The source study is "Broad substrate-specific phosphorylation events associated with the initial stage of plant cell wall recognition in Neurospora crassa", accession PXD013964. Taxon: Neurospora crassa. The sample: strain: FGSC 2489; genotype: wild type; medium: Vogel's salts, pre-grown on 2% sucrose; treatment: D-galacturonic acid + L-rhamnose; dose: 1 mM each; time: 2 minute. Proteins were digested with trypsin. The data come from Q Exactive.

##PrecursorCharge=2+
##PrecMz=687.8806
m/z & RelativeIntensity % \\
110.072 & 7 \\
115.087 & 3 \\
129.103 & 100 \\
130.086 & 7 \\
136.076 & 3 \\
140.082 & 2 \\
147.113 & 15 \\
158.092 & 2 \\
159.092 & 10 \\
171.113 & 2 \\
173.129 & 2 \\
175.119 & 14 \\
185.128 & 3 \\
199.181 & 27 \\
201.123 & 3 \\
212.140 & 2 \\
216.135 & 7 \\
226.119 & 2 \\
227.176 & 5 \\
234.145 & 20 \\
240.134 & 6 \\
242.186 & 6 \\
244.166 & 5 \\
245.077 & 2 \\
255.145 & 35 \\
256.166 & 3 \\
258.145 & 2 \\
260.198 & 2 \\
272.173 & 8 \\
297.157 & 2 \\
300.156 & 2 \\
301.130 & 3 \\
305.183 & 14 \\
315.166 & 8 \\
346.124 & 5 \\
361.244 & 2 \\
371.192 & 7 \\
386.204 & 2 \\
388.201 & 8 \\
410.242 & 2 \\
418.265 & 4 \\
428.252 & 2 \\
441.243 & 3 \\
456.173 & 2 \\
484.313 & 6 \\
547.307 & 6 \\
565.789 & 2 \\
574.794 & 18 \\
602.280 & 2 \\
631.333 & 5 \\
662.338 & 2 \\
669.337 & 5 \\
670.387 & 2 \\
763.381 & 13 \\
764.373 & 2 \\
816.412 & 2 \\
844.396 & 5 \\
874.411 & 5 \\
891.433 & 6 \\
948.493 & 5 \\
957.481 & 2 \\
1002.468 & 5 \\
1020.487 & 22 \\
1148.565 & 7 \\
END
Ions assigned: 129.10 (y1-18), 130.09 (y1-17), 147.11 (y1), 185.13 (int(LA)), 199.18 (a2), 216.14 (y2-18), 227.18 (b2), 234.15 (y2), 240.13 (int(KE-18)), 242.19 (int(LK)), 245.08 (int(DE)), 258.15 (int(KE)), 305.18 (y3), 346.12 (int(TDE)), 386.20 (int(KEQ)), 418.27 (y4), 484.31 (b4), 547.31 (y5), 565.79 (y10-18^2), 574.79 (y10^2), 631.33 (y11^2), 662.34 (y6), 763.38 (y7), 874.41 (y8-17), 891.43 (y8), 957.48 (b8), 1002.47 (y9-18), 1020.49 (y9), 1148.57 (y10)
Top candidate: LLKEQTDELASK, 99%
Mass error: +4.7 ppm
Matched intensity: 66%
Neutral mass: 1373.747 Da